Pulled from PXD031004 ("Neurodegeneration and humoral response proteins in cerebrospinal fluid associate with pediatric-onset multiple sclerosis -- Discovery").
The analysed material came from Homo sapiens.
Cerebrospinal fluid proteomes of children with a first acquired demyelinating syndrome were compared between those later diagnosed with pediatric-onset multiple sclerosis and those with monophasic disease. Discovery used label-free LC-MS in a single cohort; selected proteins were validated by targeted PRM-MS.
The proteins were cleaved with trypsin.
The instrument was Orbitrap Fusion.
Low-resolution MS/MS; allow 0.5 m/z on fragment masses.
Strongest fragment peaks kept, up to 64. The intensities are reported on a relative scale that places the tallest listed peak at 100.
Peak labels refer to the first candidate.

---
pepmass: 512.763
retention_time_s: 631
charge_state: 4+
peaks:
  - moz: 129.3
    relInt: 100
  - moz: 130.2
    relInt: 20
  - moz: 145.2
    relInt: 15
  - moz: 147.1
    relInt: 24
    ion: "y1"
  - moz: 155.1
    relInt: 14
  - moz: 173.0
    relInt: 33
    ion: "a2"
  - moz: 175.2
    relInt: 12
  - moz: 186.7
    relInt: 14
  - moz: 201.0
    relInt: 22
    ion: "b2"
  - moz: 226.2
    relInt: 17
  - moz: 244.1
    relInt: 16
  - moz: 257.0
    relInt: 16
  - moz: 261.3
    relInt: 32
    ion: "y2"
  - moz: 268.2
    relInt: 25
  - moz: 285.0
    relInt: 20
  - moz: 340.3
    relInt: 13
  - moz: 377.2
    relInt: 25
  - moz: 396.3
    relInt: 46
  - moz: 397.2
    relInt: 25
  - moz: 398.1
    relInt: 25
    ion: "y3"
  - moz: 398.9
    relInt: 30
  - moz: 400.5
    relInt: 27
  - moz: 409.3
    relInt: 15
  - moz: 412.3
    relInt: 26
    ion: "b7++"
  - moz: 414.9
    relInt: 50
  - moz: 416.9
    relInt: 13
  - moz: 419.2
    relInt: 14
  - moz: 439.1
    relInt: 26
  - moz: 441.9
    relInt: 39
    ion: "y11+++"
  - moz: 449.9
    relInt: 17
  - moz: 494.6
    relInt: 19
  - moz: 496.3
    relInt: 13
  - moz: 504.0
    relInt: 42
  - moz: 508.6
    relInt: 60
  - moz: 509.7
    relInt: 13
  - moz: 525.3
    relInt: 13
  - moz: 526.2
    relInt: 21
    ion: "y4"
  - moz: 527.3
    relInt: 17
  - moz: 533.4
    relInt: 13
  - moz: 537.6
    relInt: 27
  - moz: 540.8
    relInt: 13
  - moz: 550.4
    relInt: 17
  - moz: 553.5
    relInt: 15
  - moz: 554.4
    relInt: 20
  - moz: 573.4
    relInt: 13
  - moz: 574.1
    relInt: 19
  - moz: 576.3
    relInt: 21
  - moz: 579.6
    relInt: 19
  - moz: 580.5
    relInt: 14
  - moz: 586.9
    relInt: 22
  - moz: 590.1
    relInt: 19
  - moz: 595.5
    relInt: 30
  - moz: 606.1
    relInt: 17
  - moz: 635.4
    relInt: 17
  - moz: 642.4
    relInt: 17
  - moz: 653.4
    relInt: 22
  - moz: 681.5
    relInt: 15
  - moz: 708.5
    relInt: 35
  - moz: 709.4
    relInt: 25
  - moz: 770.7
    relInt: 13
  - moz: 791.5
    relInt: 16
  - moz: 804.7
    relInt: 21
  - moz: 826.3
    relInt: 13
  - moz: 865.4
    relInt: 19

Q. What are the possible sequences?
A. EALKFHPQKEAENQHNK (0.99)

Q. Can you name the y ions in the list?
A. y1, y2, y3, y4 and y11.